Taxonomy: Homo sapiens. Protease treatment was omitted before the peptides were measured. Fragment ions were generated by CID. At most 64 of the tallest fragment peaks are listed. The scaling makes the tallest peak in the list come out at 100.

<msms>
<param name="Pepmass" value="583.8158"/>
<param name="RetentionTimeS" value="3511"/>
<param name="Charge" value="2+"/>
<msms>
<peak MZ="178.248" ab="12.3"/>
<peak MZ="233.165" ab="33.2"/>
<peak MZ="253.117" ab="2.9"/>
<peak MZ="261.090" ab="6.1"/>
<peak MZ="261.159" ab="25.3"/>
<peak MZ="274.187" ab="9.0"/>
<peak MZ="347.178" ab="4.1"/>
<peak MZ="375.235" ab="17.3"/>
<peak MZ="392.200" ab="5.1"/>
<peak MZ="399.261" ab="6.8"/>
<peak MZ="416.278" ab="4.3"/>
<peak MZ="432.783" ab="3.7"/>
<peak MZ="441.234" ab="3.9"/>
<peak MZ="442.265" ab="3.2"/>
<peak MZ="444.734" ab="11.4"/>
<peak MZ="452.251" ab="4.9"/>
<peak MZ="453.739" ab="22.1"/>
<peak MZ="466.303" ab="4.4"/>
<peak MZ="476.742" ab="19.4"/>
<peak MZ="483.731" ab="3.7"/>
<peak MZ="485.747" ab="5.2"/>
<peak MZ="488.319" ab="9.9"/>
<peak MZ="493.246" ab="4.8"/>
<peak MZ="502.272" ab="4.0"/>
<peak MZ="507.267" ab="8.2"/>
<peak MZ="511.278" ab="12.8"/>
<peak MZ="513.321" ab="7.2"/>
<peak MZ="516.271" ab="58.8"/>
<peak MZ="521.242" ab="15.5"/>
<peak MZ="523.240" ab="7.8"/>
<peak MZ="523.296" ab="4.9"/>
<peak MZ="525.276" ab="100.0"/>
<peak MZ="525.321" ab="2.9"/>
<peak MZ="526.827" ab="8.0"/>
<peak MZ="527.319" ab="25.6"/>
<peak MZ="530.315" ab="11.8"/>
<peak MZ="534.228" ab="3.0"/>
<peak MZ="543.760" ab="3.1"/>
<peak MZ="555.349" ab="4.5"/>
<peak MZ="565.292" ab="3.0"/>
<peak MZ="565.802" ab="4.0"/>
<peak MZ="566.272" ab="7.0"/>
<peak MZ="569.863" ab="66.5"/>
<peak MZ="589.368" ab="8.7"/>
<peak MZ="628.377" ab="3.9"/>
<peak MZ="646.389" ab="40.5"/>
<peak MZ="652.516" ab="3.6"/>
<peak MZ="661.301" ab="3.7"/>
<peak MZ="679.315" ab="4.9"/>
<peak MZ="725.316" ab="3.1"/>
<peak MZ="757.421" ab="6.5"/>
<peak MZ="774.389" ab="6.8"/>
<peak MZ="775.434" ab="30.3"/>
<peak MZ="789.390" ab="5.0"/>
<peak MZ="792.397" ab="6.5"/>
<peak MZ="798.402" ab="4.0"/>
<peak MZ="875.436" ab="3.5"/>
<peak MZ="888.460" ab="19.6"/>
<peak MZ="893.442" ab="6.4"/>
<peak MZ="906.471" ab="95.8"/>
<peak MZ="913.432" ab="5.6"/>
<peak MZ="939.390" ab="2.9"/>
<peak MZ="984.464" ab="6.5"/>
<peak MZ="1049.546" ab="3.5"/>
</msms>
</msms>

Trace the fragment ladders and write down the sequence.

The precursor m/z of 583.8158 at charge 2+ translates to a neutral mass of 1165.617 Da.

Here is the y series, read from the C-terminus and starting from water plus a proton (19.018):
y2 274.187: +255.169 = tentatively R + V, order unknown
y3 375.235: +101.048 = T
y4 488.319: +113.084 = L/I
y5 589.368: +101.049 = T
y6 646.389: +57.021 = G
y7 775.434: +129.045 = E
y8 906.471: +131.037 = M
Interval from the last y ion to the full peptide (MH+): 260.15 = tentatively F + L/I, order unknown

b ladder, read from the N-terminal end, beginning with a proton (1.007):
b2 261.159: +260.152 = tentatively F + L/I, order unknown
b3 392.200: +131.041 = M
b4 521.242: +129.042 = E
b6 679.315: +158.073 = tentatively A + S, or G + T, order unknown
b7 792.397: +113.082 = L/I
b8 893.442: +101.045 = T
b9 1049.546: +156.104 = R
The last b ion falls 99.07 short of MH+ minus water, which corresponds to V

Partial sequence: (260.152 Da)MEGTLTRV. L = Leu or Ile.

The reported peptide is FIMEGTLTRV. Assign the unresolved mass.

260.152 = FI (calculated 260.152)
The peptide's calculated mass is 1165.617 Da.

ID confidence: 99%
Ions assigned: 233.17 a2, 261.09 int(ME), 261.16 b2, 274.19 y2, 375.24 y3, 392.20 b3, 444.73 y8-H2O²⁺, 453.74 y8²⁺, 488.32 y4, 493.25 a4, 516.27 b9-H2O²⁺, 521.24 b4, 525.28 b9²⁺, 589.37 y5, 628.38 y6-H2O, 646.39 y6, 661.30 b6-H2O, 679.32 b6, 757.42 y7-H2O, 774.39 b7-H2O, 775.43 y7, 792.40 b7, 875.44 b8-H2O, 888.46 y8-H2O, 893.44 b8, 906.47 y8, 1049.55 b9